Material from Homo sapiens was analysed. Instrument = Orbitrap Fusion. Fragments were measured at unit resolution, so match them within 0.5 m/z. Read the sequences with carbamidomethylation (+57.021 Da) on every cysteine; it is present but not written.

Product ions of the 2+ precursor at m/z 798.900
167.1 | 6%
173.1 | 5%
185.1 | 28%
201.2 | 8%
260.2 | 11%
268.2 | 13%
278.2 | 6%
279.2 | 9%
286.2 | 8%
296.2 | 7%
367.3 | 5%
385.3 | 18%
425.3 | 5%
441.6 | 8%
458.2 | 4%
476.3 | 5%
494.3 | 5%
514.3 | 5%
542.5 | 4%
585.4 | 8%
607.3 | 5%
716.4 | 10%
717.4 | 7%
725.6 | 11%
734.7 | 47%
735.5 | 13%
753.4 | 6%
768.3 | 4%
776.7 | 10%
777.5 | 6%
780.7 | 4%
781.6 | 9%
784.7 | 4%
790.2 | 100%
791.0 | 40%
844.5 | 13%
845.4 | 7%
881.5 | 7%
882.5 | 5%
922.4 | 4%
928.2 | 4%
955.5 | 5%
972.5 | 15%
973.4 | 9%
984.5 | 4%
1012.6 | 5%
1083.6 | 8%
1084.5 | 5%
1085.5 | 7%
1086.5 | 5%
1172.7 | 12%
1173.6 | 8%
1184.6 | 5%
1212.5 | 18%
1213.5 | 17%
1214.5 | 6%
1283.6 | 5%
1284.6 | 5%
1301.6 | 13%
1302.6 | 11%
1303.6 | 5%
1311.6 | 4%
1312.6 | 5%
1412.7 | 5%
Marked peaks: 167.1 [y1-H2O]; 185.1 [y1]; 268.2 [a2 or y2-H2O]; 278.2 [b2-H2O]; 279.2 [b2-NH3]; 286.2 [y2]; 296.2 [b2]; 367.3 [y3-H2O]; 385.3 [y3]; 425.3 [b3]; 494.3 [b4-H2O]; 514.3 [y4]; 585.4 [y5]; 607.3 [b5-H2O]; 716.4 [y6]; 725.6 [y12-H2O²⁺]; 734.7 [y12²⁺]; 753.4 [b6]; 790.2 [p-H2O²⁺]; 844.5 [y7]; 845.4 [y7 M+1]; 881.5 [b7]; 882.5 [b7 M+1]; 955.5 [y8-NH3]; 972.5 [y8]; 973.4 [y8 M+1]; 984.5 [a8]; 1012.6 [b8]; 1083.6 [b9]; 1084.5 [b9 M+1]; 1085.5 [y9]; 1086.5 [y9 M+1]; 1172.7 [y10]; 1173.6 [y10 M+1]; 1184.6 [a10]; 1212.5 [b10]; 1301.6 [y11]; 1302.6 [y11 M+1]; 1311.6 [b11]; 1412.7 [b12]
Peptide: ER[Label:13C(6)15N(4)]ESLQQMAEVTR[Label:13C(6)15N(4)]
How sure: 0.99
Modifications: a heavy SILAC label on R2 and a heavy SILAC label on R13 | Elemental formula: C51[13C]12H109N13[15N]8O24S | Calculated monoisotopic mass: 1595.7840 Da | Bonds covered: 12 of 12 | Organism: Homo sapiens